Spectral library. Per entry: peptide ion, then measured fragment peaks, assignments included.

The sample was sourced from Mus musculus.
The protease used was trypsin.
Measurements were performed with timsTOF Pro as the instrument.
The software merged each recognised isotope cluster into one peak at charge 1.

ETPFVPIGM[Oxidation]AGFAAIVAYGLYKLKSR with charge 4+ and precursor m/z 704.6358
217.133 5 internal-PF-CO
245.128 8 internal-PF
344.192 5
415.199 4 internal-PIGM[Oxidation]
443.728 7
447.224 4 a4
454.292 4 y7²⁺
457.208 10 b4-H2O
475.217 11 b4
503.332 8 y4
528.281 5
543.261 4 internal-PIGM[Oxidation]AG
556.273 8 b5-H2O
559.323 6
574.284 16 b5
611.354 9 internal-PFVPIG
631.424 7 y5
663.336 6
679.329 3
694.378 4
731.365 4
741.442 36 y13²⁺
758.387 14
761.363 8
794.484 13 y6
829.427 4
831.393 4
832.400 11
878.446 3
887.448 8
907.568 4 y7
945.471 4
964.594 19 y8
989.043 4
1033.512 4
1104.549 5
1115.587 4
1127.653 24 y9
1176.592 5
1198.693 34 y10
1251.643 4
1297.762 53 y11
1343.684 4
1409.841 100
1411.717 6
1531.796 7
1552.917 45 y14
1687.906 5
1699.985 19 y15
1757.004 33 y16
1828.045 21 y17
1968.103 13 y19-CH4SO
2032.098 22 y19
2110.165 8
2178.240 17 y21-CH4SO
2242.237 83 y21
2344.012 3
2445.406 4
2521.416 5 y24-CH4SO
2585.421 5 y24
2718.540 4
2813.370 5
2819.501 6
3540.754 6
Estimated probability: 0.99